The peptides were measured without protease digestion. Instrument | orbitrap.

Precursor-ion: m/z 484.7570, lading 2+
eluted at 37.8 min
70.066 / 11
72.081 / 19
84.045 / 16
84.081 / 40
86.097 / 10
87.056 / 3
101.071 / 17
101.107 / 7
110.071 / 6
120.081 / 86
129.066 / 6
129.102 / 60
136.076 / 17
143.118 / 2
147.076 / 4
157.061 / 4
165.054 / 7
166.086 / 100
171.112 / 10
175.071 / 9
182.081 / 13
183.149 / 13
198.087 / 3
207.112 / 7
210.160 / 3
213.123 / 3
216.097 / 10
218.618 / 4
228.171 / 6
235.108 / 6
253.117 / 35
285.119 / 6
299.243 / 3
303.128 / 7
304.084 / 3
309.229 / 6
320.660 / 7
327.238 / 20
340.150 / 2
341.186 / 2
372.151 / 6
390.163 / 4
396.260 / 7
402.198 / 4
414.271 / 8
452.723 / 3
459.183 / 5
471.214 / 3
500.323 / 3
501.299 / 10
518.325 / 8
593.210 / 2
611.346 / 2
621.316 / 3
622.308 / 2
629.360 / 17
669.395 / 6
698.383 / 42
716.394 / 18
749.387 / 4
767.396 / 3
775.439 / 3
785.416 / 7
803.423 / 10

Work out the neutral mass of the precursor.
It comes to 967.499 Da, via (m/z − 1.00728) × 2.

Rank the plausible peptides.
KVVSSQSSF, confident, 99%

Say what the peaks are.
  72.081 immonium V
  84.045 immonium Q-NH3
  84.081 immonium K-NH3
  101.071 immonium Q
  101.107 a1+
  120.081 immonium F
  147.076 int SS-CO
  157.061 int SS-H2O
  166.086 y1+
  175.071 int SS
  198.087 int SQ-H2O
  210.160 b2-H2O+
  216.097 int SQ
  228.171 b2+
  235.108 y2-H2O+
  253.117 y2+
  285.119 int SSQ-H2O
  299.243 a3+
  303.128 int SSQ
  309.229 b3-H2O+
  327.238 b3+
  340.150 y3+
  390.163 int SSQS
  396.260 b4-H2O+
  402.198 int VSSQ
  414.271 b4+
  501.299 b5+
  611.346 b6-H2O+
  629.360 b6+
  698.383 b7-H2O+
  716.394 b7+
  785.416 b8-H2O+
  803.423 b8+